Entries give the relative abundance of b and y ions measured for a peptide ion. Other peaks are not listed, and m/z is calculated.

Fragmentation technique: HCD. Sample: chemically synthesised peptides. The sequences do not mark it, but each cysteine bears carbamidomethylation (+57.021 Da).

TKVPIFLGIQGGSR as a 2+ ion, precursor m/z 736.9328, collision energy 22
[230.15,43] b2;[329.22,70] b3;[376.19,2] y4;[504.25,3] y5;[539.36,4] b5;[572.83,29] y11 2+;
[617.34,2] y6;[622.36,22] y12 2+;[674.36,11] y7;[686.42,5] b6;[787.44,7] y8;[799.51,5] b7;
[934.51,7] y9;[969.61,1] b9;[1047.59,2] y10;[1144.65,100] y11;[1243.72,12] y12

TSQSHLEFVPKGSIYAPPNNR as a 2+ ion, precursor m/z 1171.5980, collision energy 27
[597.31,46] y5;[654.32,23] b6;[668.35,8] y6;[783.36,15] b7;[930.43,23] b8;[1029.50,69] b9;
[1088.55,8] y10;[1313.70,100] y12;[1412.76,15] y13;[1559.83,15] y14;[1688.88,8] y15;[1745.89,8] b16

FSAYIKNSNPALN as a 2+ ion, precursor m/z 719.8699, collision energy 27
[133.06,56] y1;[235.11,21] b2;[246.14,100] y2;[306.14,20] b3;[414.23,77] y4;[469.21,22] b4;
[513.26,44] b9 2+;[561.78,37] b10 2+;[582.29,20] b5;[597.30,56] b11 2+;[653.84,17] b12 2+;[824.43,9] b7;
[857.45,27] y8;[911.46,9] b8;[970.53,23] y9;[1025.51,96] b9;[1133.59,14] y10;[1193.59,55] b11

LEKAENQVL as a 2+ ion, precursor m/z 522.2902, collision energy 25
[132.10,20] y1;[231.17,23] y2;[243.13,18] b2;[343.18,3] b6 2+;[359.23,2] y3;[371.23,3] b3;
[401.23,4] y7 2+;[407.21,100] b7 2+;[442.27,3] b4;[456.74,49] b8 2+;[473.27,4] y4;[571.31,15] b5;
[673.35,2] y6;[685.35,6] b6;[801.45,18] y7;[813.41,82] b7;[912.48,19] b8;[930.49,4] y8

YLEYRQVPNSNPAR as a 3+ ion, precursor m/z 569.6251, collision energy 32
[175.12,8] y1;[277.15,16] b2;[343.21,13] y3;[378.19,17] y7 2+;[406.20,3] b3;[427.21,4] b6 2+;
[457.25,5] y4;[544.28,12] y5;[569.81,13] y10 2+;[651.34,34] y11 2+;[658.33,16] y6;[715.86,100] y12 2+;
[725.36,4] b5;[755.38,57] y7;[772.40,29] y13 2+;[853.42,14] b6;[952.49,11] b7;[982.51,2] y9